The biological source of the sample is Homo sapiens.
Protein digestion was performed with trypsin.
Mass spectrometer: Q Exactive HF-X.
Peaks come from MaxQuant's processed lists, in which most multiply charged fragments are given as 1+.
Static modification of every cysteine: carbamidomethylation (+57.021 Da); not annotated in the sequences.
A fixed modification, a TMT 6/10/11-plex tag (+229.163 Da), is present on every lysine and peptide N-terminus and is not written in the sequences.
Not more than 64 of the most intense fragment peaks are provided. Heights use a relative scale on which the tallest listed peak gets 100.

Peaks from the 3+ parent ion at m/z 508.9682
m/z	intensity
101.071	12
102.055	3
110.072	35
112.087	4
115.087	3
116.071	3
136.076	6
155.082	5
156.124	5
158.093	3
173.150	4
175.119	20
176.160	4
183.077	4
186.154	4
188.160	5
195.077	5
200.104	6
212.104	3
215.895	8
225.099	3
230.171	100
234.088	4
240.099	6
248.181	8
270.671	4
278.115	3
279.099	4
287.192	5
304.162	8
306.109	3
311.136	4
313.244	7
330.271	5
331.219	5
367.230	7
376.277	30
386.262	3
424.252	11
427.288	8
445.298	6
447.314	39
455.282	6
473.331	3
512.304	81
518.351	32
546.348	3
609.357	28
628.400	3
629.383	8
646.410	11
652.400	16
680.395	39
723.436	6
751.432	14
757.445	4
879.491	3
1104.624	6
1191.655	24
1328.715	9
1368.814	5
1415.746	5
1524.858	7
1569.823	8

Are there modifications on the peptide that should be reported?
The answer is no.

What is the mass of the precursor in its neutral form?
Computed: 1523.883 Da. Method: (m/z − 1.00728) × 3.

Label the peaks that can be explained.
y1 +K = 376.277, y2 +A = 447.314, y3 +A = 518.351, y4 +Q = 646.410, b1 +G = 287.192, b3 +PA = 455.282, b4 +G = 512.304, b5 +P = 609.357, b6 +A = 680.395, b7 +A = 751.432, b8 +Q = 879.491, y4-H2O = 628.400, y4-NH3 = 629.383, y5-NH3 = 757.445, a3 = 427.288, a6 = 652.400, a7 = 723.436, int(GP) = 155.082, int(AQ) = 200.104, Imm-Q = 101.071, cleaved tag = 230.171

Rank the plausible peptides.
GPAGPAAQQAAK (0.99)